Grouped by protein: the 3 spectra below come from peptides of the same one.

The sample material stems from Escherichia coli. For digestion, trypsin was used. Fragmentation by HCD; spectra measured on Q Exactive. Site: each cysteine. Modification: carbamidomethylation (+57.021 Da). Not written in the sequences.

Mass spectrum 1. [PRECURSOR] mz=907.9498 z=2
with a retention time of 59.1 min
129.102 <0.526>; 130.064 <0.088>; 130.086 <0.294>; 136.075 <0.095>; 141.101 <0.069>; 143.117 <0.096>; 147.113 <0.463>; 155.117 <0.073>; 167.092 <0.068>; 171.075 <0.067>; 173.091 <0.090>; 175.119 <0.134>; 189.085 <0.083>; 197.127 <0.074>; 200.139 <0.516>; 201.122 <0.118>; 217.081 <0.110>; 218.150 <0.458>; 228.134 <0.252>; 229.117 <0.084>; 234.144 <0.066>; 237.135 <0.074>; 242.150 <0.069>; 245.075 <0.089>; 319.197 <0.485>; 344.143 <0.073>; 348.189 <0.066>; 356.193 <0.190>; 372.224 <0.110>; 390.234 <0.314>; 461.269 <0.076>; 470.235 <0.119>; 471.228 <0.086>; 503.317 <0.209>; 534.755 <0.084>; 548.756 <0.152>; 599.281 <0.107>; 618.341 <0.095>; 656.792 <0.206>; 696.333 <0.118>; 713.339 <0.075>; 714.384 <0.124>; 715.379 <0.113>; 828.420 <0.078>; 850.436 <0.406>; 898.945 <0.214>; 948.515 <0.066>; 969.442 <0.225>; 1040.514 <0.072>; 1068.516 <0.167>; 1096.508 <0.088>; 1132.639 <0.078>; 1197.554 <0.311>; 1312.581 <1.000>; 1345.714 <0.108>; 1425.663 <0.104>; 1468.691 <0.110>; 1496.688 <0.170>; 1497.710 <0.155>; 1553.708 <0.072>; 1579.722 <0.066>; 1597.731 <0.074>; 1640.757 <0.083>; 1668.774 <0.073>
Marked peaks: 147.113 -> y1 | 218.150 -> y2 | 319.197 -> y3 | 390.234 -> y4 | 503.317 -> y5 | 618.341 -> y6 | 850.436 -> y15 2+ | 217.081 -> b2 | 470.235 -> b4 | 696.333 -> b6 | 969.442 -> b8 | 1068.516 -> b9 | 534.755 -> b9 2+ | 1197.554 -> b10 | 599.281 -> b10 2+ | 1312.581 -> b11 | 656.792 -> b11 2+ | 1425.663 -> b12 | 713.339 -> b12 2+ | 1496.688 -> b13 | 1597.731 -> b14 | 1668.774 -> b15 | 129.102 -> y1-H2O | 130.086 -> y1-NH3 | 200.139 -> y2-H2O | 201.122 -> y2-NH3 | 372.224 -> y4-H2O | 1579.722 -> b14-H2O | 189.085 -> a2 | 1040.514 -> a9 | 898.945 -> precursor-H2O 2+ | 173.091 -> internal AT | 229.117 -> internal VE | 245.075 -> internal ED | 344.143 -> internal VED
Candidates:
  DTPRPESWVEDIATAK, 99%

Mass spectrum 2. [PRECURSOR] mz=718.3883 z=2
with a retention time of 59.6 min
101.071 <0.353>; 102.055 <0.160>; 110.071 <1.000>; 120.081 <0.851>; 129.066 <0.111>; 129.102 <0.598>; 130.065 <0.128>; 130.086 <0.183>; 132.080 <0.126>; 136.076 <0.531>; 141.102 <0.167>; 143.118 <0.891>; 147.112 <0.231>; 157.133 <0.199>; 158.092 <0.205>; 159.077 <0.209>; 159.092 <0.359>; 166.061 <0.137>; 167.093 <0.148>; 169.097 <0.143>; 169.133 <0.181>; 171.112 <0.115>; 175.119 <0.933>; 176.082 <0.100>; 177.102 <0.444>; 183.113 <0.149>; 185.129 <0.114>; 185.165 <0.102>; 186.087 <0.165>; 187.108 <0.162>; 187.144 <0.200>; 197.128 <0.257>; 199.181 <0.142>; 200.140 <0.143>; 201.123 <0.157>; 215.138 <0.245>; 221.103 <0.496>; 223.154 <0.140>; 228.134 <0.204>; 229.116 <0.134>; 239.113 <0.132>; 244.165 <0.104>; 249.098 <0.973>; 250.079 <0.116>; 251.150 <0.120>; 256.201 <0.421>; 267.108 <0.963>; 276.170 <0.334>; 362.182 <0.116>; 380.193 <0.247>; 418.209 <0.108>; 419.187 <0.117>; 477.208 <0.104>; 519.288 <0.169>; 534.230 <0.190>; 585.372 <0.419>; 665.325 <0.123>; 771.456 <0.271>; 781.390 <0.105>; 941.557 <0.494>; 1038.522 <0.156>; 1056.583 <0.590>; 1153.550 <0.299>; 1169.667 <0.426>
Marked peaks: 175.119 -> y1 | 276.170 -> y2 | 585.372 -> y5 | 771.456 -> y6 | 941.557 -> y8 | 1056.583 -> y9 | 1169.667 -> y10 | 267.108 -> b2 | 380.193 -> b3 | 665.325 -> b6 | 158.092 -> y1-NH3 | 249.098 -> b2-H2O | 362.182 -> b3-H2O | 477.208 -> b4-H2O | 534.230 -> b5-H2O | 102.055 -> a1 | 239.113 -> a2 | 143.118 -> internal GL-CO | 169.133 -> internal PV-CO | 171.112 -> internal GL | 187.144 -> internal LT-CO | 197.128 -> internal PV | 215.138 -> internal LT | 223.154 -> internal HI-CO | 251.150 -> internal HI | 110.071 -> immonium H | 159.092 -> immonium W
Candidates:
  EHIDGLWPVLTR, 99%

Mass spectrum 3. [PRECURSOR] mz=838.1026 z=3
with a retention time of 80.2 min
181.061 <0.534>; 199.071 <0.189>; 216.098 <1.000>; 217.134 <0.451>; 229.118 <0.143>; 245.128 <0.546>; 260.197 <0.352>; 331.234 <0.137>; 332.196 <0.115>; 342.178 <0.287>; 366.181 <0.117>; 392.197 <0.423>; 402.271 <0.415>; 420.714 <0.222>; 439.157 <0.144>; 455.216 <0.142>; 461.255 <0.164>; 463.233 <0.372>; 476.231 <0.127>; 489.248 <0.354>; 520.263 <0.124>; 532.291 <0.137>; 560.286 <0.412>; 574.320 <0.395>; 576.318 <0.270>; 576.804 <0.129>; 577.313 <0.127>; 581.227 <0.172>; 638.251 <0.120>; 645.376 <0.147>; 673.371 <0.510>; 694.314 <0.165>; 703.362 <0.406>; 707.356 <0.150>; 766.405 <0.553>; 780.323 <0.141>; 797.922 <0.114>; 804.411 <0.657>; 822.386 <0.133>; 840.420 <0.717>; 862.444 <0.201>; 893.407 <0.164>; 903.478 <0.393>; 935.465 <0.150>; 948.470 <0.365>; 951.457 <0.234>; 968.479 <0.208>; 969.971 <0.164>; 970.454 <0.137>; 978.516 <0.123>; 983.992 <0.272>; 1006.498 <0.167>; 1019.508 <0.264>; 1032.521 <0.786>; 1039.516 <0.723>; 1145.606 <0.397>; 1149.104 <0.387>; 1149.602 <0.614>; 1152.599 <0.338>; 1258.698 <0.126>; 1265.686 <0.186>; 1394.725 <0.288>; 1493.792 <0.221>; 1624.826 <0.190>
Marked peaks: 260.197 -> y2 | 331.234 -> y3 | 402.271 -> y4 | 574.320 -> y6 | 703.362 -> y7 | 840.420 -> y8 | 420.714 -> y8 2+ | 968.479 -> y9 | 1039.516 -> y10 | 520.263 -> y10 2+ | 1152.599 -> y11 | 576.804 -> y11 2+ | 1265.686 -> y12 | 1394.725 -> y13 | 1493.792 -> y14 | 1624.826 -> y15 | 978.516 -> y18 2+ | 1149.104 -> y21 2+ | 766.405 -> y21 3+ | 216.098 -> b2 | 1019.508 -> b9 | 951.457 -> y9-NH3 | 476.231 -> y9-NH3 2+ | 804.411 -> y15-NH3 2+ | 199.071 -> b2-NH3 | 392.197 -> b4-H2O | 217.134 -> internal PF-CO | 229.118 -> internal VE | 245.128 -> internal PF | 332.196 -> internal FAL | 342.178 -> internal PPF | 366.181 -> internal FFA | 439.157 -> internal HEGD | 463.233 -> internal PFFA | 489.248 -> internal PPFF | 560.286 -> internal PPFFA | 576.318 -> internal PFFAL | 673.371 -> internal PPFFAL | 707.356 -> internal PFFALM | 1149.602 -> y21 2+ isotope
Candidates:
  SQPPFFALMVELLAQHEGDAALK, 99%

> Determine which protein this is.
Putative periplasmic trehalase (treA, Q8XDH7).

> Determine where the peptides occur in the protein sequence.
EHIDGLWPVLTR (113-124), SQPPFFALMVELLAQHEGDAALK (202-224), DTPRPESWVEDIATAK (270-285).

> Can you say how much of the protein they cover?
The peptides cover 51 of the 561 residues, i.e. 9%.